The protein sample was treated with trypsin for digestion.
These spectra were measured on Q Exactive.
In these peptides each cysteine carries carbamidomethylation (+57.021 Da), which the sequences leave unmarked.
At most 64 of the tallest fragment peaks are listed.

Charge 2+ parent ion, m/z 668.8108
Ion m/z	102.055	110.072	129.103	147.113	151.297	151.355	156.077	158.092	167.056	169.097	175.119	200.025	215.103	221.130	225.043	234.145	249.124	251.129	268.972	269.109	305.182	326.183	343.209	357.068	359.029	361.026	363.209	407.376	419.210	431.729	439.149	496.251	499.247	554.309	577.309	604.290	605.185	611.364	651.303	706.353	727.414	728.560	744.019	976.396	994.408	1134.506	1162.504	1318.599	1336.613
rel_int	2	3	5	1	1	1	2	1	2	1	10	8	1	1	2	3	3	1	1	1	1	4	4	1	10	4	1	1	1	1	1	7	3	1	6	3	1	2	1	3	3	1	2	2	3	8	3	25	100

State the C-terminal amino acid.
Arginine (R)

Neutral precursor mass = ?
Neutral mass = 2 × (m/z − 1.00728) = 1335.607 Da.

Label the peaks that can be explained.
102.055 a1+, 158.092 y1-NH3+, 175.119 y1+, 326.183 y3-NH3+, 343.209 y3+, 431.729 y7++, 496.251 y8++, 577.309 y5+, 604.290 y10++, 706.353 y6+, 976.396 b8-H2O+, 994.408 b8+, 1134.506 a10+, 1162.504 b10+, 1336.613 parent+

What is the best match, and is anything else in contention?
ESEERESFPAR - 0.99